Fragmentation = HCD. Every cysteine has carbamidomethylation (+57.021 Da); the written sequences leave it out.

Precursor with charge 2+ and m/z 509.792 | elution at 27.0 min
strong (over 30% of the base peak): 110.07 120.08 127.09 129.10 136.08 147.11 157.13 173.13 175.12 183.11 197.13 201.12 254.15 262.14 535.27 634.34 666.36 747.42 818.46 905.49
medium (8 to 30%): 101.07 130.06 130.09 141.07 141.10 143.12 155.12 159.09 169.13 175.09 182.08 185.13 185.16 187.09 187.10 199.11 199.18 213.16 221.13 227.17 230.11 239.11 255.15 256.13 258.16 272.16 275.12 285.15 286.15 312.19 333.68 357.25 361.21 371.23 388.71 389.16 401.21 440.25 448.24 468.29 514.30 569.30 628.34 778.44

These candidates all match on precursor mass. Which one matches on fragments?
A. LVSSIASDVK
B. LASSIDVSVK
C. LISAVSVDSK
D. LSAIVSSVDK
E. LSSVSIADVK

Final answer: D, LSAIVSSVDK. Count the b and y ions that match: 5 for A, 5 for B, 6 for C, 11 for D and 5 for E.

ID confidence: 99%
Marked peaks: 147.11: y1 | 262.14: y2 | 361.21: y3 | 448.24: y4 | 535.27: y5 | 634.34: y6 | 747.42: y7 | 818.46: y8 | 905.49: y9 | 201.12: b2 | 272.16: b3 | 129.10: y1-H2O | 130.09: y1-NH3 | 183.11: b2-H2O | 254.15: b3-H2O | 173.13: a2 | 157.13: int. AI-CO | 185.13: int. AI | 185.16: int. IV-CO | 213.16: int. IV | 371.23: int. SAIV | 389.16: int. SSVD